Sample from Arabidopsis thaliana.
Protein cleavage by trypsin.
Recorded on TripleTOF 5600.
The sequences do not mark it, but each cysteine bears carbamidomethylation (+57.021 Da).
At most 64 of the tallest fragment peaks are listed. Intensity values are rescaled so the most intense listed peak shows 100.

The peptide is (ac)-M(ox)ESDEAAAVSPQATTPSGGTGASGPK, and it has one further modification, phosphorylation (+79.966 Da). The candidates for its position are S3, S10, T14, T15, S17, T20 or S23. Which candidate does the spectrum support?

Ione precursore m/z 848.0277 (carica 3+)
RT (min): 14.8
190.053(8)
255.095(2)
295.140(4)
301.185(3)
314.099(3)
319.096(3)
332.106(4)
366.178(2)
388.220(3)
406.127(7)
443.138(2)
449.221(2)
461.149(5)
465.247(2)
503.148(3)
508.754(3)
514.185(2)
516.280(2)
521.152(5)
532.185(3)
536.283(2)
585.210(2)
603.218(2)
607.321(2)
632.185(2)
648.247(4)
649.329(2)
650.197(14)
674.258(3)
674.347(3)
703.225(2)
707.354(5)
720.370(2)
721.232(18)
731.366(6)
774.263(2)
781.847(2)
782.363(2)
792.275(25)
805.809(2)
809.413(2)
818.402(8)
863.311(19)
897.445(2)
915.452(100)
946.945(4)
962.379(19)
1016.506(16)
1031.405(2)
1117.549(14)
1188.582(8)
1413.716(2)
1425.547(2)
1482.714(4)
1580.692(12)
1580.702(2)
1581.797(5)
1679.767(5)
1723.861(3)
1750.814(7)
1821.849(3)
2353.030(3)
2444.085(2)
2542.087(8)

Looking at y16^2 at 707.354, y13 at 1117.549 and y14 at 1188.582, the match is with S10, not with T14. The modification must be on S10, not on T15, to fit y12 at 1016.506, y13 at 1117.549 and y14 at 1188.582. S10 fits b7 at 792.275, b8 at 863.311 and b9 at 962.379; the alternative, S3, fails to. The site is S10, and the peptide is written (ac)-M(ox)ESDEAAAVS(ph)PQATTPSGGTGASGPK.

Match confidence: confident, 99%
What each peak is: b1 (190.05), y3 (301.19), b2 (319.10), y4 (388.22), b3 (406.13), y11-H2O^2 (449.22), internal ESDE (461.15), b4-H2O (503.15), y12^2 (508.75), y6 (516.28), b4 (521.15), b5-H2O (632.19), b5 (650.20), y8 (674.35), b6-H2O (703.23), y16^2 (707.35), b6 (721.23), y9 (731.37), b7-H2O (774.26), y17-H2O^2 (781.85), b7 (792.28), y10 (818.40), b8 (863.31), y11-H2O (897.45), y11 (915.45), y21^2 (946.95), b9 (962.38), y12 (1016.51), b10-H3PO4 (1031.41), y13 (1117.55), y14 (1188.58), y16 (1413.72), b13 (1425.55), y17-H3PO4 (1482.71), y17 (1580.69), y18-H3PO4 (1581.80), y18 (1679.77), y20-H3PO4 (1723.86), y19 (1750.81), y20 (1821.85), y25 (2353.03)